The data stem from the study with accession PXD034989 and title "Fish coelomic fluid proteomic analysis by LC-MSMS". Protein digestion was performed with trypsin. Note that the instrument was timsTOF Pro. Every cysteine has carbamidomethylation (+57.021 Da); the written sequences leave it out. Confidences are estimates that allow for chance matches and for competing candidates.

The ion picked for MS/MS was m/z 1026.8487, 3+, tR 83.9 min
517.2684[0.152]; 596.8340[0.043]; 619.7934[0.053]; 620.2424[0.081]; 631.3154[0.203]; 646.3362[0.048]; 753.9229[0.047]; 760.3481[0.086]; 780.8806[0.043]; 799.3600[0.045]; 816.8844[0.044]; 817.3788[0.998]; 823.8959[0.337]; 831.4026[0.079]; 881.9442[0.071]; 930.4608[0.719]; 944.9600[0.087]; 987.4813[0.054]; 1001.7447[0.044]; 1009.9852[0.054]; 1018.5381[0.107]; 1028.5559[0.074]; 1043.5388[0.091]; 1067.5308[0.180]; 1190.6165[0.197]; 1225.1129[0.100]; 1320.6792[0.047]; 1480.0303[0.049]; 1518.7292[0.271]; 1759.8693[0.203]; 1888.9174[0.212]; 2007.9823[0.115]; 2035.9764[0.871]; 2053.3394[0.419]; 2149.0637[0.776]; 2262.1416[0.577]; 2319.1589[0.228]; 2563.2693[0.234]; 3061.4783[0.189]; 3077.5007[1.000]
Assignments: y5 517.2684, y6 631.3154, y7 760.3481, y8-H2O 799.3600, y8 817.3788, b14++ 823.8959, y9 930.4608, b16++ 944.9600, b17-NH3++ 1009.9852, y10 1043.5388, y11 1190.6165, b13 1518.7292, b15 1759.8693, b16 1888.9174, a17 2007.9823, b17 2035.9764, b18 2149.0637, b19 2262.1416, b20 2319.1589
Possible sequences:
1) VTFNRPLAQNDDFQLEFLIGENPSASR - 90%
Modifications: none
Calculated monoisotopic mass: 3077.5207 Da
Error: +1.2 ppm
Source protein: Transglutaminase-like domain-containing protein (LOC116057795, A0A8C9YM72)
Position in protein: 32-58